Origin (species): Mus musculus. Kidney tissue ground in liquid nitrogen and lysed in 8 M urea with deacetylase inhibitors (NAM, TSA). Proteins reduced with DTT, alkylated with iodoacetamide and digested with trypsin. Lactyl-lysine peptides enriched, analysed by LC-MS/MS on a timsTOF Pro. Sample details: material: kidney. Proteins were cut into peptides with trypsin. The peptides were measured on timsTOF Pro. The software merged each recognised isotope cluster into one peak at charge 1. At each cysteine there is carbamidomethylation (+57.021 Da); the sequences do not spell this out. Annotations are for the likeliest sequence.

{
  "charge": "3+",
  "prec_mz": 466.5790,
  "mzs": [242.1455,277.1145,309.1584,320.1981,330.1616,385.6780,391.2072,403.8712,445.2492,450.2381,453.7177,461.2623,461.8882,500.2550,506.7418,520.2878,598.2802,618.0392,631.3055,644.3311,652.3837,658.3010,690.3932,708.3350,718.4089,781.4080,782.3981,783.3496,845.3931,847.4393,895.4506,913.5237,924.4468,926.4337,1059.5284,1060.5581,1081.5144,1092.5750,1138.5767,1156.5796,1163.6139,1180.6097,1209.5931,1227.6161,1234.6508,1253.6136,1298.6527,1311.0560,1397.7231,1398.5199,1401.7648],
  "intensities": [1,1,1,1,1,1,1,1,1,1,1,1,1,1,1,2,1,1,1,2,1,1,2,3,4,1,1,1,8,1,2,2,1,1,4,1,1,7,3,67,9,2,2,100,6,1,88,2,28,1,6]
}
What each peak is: 708.34 is y_5, 845.39 is y_6, 1059.53 is y_7, 1156.58 is y_8, 1227.62 is y_9, 1298.65 is y_10, 242.15 is b_3, 690.39 is b_6, 1092.58 is y_8-CH4SO, 1138.58 is y_8-H2O, 1163.61 is y_9-CH4SO, 1209.59 is y_9-H2O, 1234.65 is y_10-CH4SO, 445.25 is prec-CH4SO+++, 1397.72 is prec, 520.29 is int APK[hydroxyisobutyryl]H, 895.45 is int PK[hydroxyisobutyryl]HWM[Oxidation]L
Peptide candidates:
  VAAPK[hydroxyisobutyryl]HWM[Oxidation]LDK: 0.90
Formula: C64H100N16O17S
Share of listed intensity explained: 87%
Bond coverage: 6 of 10
Source protein: Small ribosomal subunit protein eS4 (Rps4x, P62702)
Position in protein: 12-22
Protein's organism: Mus musculus
Precursor neutral mass: 1396.715 Da